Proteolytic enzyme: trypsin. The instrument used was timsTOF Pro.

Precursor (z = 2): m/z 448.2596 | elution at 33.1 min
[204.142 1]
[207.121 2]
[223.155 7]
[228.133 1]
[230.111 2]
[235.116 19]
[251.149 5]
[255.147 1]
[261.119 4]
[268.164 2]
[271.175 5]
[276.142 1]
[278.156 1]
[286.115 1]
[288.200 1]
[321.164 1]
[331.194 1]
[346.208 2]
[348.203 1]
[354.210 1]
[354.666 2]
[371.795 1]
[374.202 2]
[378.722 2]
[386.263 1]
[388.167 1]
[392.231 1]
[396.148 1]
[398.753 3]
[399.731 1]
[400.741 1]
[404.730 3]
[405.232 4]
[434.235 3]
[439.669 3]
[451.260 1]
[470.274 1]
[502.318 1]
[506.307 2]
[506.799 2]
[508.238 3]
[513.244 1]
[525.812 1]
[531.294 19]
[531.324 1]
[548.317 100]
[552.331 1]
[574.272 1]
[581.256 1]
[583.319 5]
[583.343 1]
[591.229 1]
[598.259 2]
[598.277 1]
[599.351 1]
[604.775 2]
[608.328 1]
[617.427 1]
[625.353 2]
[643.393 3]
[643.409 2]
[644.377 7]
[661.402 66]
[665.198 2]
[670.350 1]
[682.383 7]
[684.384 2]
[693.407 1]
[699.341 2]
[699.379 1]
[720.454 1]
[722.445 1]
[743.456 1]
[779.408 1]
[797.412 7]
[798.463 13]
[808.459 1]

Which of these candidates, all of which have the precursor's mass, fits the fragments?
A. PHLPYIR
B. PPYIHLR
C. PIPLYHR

Final answer: A, PHLPYIR. How many b and y ions match? 9 for A, 4 for B and 2 for C.

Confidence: 0.98
Fragment assignments: 548.317 [y4] | 661.402 [y5] | 235.116 [b2] | 531.294 [y4-NH3] | 798.463 [y6] | 223.155 [HL-CO internal] | 644.377 [y5-NH3] | 251.149 [HL internal] | 271.175 [y2-NH3] | 434.235 [y3-NH3] | 207.121 [a2] | 288.200 [y2] | 399.731 [y6^2] | 451.260 [y3] | 348.203 [b3] | 608.328 [b5]